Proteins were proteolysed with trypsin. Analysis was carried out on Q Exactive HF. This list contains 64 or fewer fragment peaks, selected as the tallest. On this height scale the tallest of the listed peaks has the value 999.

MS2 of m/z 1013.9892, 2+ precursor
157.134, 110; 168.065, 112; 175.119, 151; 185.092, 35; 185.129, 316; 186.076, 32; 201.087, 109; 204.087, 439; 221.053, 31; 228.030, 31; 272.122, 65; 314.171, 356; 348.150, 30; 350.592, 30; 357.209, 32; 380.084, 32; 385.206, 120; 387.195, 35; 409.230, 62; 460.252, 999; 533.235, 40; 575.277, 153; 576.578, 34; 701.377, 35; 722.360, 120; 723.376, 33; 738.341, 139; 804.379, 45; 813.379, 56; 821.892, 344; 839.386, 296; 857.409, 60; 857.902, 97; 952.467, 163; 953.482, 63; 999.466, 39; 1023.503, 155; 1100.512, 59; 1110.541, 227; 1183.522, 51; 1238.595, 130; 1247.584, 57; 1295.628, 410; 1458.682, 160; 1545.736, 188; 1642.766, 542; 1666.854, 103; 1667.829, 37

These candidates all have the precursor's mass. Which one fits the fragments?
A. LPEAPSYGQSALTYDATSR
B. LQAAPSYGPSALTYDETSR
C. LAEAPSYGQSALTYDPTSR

C
Count the b and y ions that match: 2 for A, 2 for B and 18 for C.

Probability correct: 99%
Assigned peaks: y1+ at 175.119, y4+ at 460.252, y5+ at 575.277, y6+ at 738.341, y7+ at 839.386, y8+ at 952.467, y9+ at 1023.503, y10+ at 1110.541, y11+ at 1238.595, y12+ at 1295.628, y13+ at 1458.682, y14+ at 1545.736, y15+ at 1642.766, y15++ at 821.892, y16++ at 857.409, b2+ at 185.129, b3+ at 314.171, b4+ at 385.206, y15-NH3++ at 813.379, a2+ at 157.134, int(PS) at 185.092, int(AE) at 201.087, int(AEA) at 272.122, int(PSYGQ) at 533.235